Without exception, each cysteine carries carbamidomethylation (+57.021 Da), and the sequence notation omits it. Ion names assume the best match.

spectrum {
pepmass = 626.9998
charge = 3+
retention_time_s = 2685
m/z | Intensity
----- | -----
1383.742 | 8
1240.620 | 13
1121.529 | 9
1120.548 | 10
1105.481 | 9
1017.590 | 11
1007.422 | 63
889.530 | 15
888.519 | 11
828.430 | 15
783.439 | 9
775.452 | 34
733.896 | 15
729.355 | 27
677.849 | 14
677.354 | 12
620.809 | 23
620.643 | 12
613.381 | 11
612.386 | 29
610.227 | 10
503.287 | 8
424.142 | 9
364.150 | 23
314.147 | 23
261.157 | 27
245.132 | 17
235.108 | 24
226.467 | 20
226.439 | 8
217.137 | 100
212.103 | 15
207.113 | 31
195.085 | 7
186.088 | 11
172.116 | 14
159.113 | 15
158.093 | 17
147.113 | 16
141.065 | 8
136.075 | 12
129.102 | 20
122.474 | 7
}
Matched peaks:
ion	m/z
y1	147.11
y2	261.16
y4	503.29
y11	1240.62
y11 2+	620.81
y12 2+	677.35
y13 2+	733.90
y14 2+	783.44
b2	186.09
b3	314.15
y1-H2O	129.10
a2	158.09
y12 2+ iso1	677.85
Shortlist:
#1 NAQVLLGDVTHIDLENK: 99%
Elemental formula: C81H135N23O28
Theoretical neutral mass: 1877.9847 Da
Share of listed intensity explained: 26%
Bond coverage: 8 of 16
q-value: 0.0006
Measured neutral mass: 1877.978 Da
Order not shown by the fragments: N1-A2, G7-D13, L14-E15

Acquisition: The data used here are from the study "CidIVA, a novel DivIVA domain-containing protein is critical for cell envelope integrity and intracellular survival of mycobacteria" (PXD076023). Protein digestion was performed with trypsin. Peptides were fragmented with HCD and the spectra were recorded on orbitrap.